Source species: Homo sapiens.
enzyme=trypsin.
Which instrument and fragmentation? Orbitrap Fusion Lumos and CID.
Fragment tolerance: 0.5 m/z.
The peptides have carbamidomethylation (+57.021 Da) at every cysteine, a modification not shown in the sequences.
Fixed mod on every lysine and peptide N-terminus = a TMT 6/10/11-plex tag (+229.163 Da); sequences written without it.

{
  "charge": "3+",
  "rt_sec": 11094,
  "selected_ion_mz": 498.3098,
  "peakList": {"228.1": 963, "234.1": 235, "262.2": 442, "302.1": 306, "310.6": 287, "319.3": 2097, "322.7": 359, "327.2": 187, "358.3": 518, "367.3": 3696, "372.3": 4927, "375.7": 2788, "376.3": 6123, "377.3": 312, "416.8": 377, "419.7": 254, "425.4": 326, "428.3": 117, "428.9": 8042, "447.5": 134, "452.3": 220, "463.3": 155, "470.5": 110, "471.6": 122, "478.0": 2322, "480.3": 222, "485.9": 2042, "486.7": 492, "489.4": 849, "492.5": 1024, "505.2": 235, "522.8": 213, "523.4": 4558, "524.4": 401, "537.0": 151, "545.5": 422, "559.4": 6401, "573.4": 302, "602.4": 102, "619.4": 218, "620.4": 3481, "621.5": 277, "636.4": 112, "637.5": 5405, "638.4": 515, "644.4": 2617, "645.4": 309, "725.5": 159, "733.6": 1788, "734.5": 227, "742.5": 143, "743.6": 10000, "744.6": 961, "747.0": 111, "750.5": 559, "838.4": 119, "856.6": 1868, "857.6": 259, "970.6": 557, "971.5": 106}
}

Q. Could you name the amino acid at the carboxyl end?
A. Lysine (K)

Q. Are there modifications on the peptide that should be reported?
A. No, none to report.

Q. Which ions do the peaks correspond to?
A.
262.2 → y2 2+
319.3 → y3 2+
322.7 → b4 2+
358.3 → y1-H2O
372.3 → b5 2+
375.7 → y4 2+
376.3 → y1
377.3 → y1 13C
425.4 → y5 2+
428.9 → b6 2+
485.9 → b7 2+
492.5 → p-H2O 3+
523.4 → y2
524.4 → y2 13C
545.5 → a3
559.4 → b8 2+
573.4 → b3
619.4 → y3-H2O
620.4 → y3-NH3
621.5 → y3-NH3 13C
637.5 → y3
638.4 → y3 13C
644.4 → b4
645.4 → b4 13C
733.6 → y4-NH3
734.5 → y4-NH3 13C
743.6 → b5
744.6 → b5 13C
750.5 → y4
856.6 → b6
857.6 → b6 13C
970.6 → b7
971.5 → b7 13C

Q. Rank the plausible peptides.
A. TLEAVLNFK
Est. probability: 99%
Alternative assignments: none close

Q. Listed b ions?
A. b3, b4, b5, b6, b7 and b8.

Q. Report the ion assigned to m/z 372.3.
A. m/z 372.3 is assigned as b5 2+, that is, the first 5 residues (TLEAV), charge 2+.